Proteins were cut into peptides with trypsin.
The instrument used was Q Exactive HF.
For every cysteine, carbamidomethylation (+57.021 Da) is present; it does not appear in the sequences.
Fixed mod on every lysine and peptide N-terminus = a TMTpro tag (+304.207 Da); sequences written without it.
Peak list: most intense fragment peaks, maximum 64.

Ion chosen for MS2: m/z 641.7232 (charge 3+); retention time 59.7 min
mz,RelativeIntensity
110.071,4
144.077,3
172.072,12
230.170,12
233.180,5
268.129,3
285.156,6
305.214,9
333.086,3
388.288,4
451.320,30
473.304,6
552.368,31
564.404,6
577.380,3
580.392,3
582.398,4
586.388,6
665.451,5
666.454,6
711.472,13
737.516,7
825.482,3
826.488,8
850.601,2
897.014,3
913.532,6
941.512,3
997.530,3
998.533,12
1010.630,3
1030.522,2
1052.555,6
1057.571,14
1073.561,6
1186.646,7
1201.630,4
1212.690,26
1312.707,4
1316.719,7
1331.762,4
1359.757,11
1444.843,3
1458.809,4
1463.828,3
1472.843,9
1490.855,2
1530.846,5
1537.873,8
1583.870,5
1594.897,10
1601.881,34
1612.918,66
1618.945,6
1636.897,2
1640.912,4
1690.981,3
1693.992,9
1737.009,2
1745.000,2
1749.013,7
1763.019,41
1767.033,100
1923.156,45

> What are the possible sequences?
  KLCSDFLK (very high, 99%)

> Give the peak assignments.
1923.156 p
451.320 y1
1212.690 b5
711.472 y3
1359.757 b6
1472.843 b7
305.214 tag ion
1186.646 y7
737.516 b1
1073.561 y6
564.404 y2
913.532 y5
1331.762 a6
1444.843 a7
1010.630 b3
850.601 b2